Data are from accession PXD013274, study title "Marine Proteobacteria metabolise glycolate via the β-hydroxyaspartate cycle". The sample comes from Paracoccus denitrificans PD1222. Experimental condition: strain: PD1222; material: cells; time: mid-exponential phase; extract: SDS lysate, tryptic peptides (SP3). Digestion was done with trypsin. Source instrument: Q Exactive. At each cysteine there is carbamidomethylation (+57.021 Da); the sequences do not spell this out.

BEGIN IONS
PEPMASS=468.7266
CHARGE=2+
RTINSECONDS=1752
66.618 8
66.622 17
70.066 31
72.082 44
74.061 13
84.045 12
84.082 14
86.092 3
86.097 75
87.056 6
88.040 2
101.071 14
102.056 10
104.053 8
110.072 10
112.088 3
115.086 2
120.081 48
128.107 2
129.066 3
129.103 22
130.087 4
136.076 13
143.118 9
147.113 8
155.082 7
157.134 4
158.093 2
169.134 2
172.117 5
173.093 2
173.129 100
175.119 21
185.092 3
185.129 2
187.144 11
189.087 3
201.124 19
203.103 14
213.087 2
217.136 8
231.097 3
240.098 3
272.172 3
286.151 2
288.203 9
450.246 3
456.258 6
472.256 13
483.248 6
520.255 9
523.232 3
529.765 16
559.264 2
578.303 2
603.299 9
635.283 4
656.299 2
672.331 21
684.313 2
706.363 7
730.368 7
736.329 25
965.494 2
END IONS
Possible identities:
#1 SITDM(ox)TPR [0.99]
Chemical formula: C37H65N11O15S | Calculated monoisotopic mass: 935.4382 Da | Share of listed intensity explained: 46% | Backbone bonds with an ion: 5 of 7 | From protein: NADH-quinone oxidoreductase chain 13 (nqo13, P29925) | Residues: 453-460 | Protein's organism: Paracoccus denitrificans
What each peak is: [(175.119, "y1"), (272.172, "y2"), (520.255, "y4"), (635.283, "y5"), (736.329, "y6"), (201.124, "b2"), (158.093, "y1-NH3"), (456.258, "y4-CH4SO"), (672.331, "y6-CH4SO"), (173.129, "a2"), (70.066, "Imm-P"), (74.061, "Imm-T"), (86.097, "Imm-L/I"), (88.040, "Imm-D"), (104.053, "Imm-M"), (112.088, "Imm-R-NH3")]